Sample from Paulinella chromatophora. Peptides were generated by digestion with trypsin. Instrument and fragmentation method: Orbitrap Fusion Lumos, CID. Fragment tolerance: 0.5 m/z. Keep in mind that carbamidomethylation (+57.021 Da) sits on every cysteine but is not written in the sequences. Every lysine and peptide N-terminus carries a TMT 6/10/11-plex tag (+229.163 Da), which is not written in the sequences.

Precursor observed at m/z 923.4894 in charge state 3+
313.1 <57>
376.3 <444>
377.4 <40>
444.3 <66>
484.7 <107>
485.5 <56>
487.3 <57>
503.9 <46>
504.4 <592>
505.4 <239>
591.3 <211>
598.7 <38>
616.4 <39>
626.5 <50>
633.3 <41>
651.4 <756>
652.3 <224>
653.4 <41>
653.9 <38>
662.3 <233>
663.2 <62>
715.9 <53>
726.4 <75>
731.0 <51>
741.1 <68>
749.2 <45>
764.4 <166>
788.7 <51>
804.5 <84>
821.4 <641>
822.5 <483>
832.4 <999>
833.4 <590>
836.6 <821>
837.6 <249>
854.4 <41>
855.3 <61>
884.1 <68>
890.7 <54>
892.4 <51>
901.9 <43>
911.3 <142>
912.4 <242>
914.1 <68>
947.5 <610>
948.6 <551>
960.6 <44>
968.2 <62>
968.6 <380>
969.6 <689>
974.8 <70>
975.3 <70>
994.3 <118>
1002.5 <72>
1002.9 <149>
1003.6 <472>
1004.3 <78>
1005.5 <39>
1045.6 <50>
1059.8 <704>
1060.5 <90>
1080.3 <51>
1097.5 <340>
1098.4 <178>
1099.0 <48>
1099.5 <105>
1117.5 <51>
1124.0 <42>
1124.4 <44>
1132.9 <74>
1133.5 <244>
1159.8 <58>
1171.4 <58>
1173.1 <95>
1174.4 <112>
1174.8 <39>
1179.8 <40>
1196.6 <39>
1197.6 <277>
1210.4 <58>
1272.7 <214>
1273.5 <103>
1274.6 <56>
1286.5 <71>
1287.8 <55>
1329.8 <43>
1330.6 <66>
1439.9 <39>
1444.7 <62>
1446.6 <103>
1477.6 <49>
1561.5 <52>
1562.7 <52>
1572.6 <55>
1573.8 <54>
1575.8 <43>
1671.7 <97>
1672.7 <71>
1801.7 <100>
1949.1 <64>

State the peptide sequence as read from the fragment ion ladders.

Precursor record: m/z 923.4894 | charge 3+ | neutral mass 2767.446 Da.

The y-ion series, read from the C-terminus, with a start of 19.018 (water plus a proton):
y1 376.3: +357.3 = K(+229.16)
y2 504.4: +128.1 = Q
y3 651.4: +147.0 = F
y4 764.4: +113.0 = L/I
y5 821.4: +57.0 = G
y6 968.6: +147.2 = F
y7 1097.5: +128.9 = E
y8 1196.6: +99.1 = V
Subtract the last y ion from the whole peptide (MH+): 1571.9 = a gap, left open

Reading from the N-terminal end, the b series starts at a proton (1.007):
b2 444.3: +443.3 = tentatively D + V, or L/I + T, after taking off the terminal +229.16, order unknown
b3 591.3: +147.0 = F
b4 662.3: +71.0 = A
b6 832.4: +170.1 = tentatively A + V, or G + L/I, order unknown
b7 947.5: +115.1 = D
b 1272.7: +325.2 = a gap, left open
b 1329.8: +57.1 = G
b 1444.7: +114.9 = D
b 1572.6: +127.9 = Q
b 1671.7: +99.1 = V

The steps fix (443.3 Da)FA(170.1 Da)D(325.2 Da)GDQVEFGLFQK, where a mass stands for residues that they leave open. L stands for leucine or isoleucine, which have the same mass.

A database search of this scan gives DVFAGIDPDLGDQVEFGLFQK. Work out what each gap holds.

The gap of 443.3 is (+229.16)-DV, calculated 443.258.
The gap of 170.1 is GI, calculated 170.106.
The gap of 325.2 is PDL, calculated 325.164.
The whole peptide comes to 2767.447 Da, against 2767.446 measured.

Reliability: 99%
Annotated peaks: b6 832.4 | b14²⁺ 836.6 | y3 651.4 | b18²⁺ 1059.8 | y5 821.4 | b7 947.5 | y2 504.4 | b6 M+1 833.4 | y1 376.3 | y6 968.6 | y7 1097.5 | b19²⁺ 1133.5 | y2 M+1 505.4 | b4 662.3 | y3 M+1 652.3 | b10 1272.7 | b3 591.3 | y7 M+1 1098.4 | y4 764.4 | b17²⁺ 1002.9 | y14²⁺ 911.3 | y6²⁺ 484.7 | b10 M+1 1273.5 | b14 1671.7 | y5-NH3 or a6 804.5 | b14 M+1 1672.7 | b2 444.3 | b4 M+1 663.2 | b12 1444.7 | y2-NH3 487.3 | b13 1572.6 | b11 1329.8 | b19-H2O²⁺ 1124.0 | y1 M+1 377.4 | y8 1196.6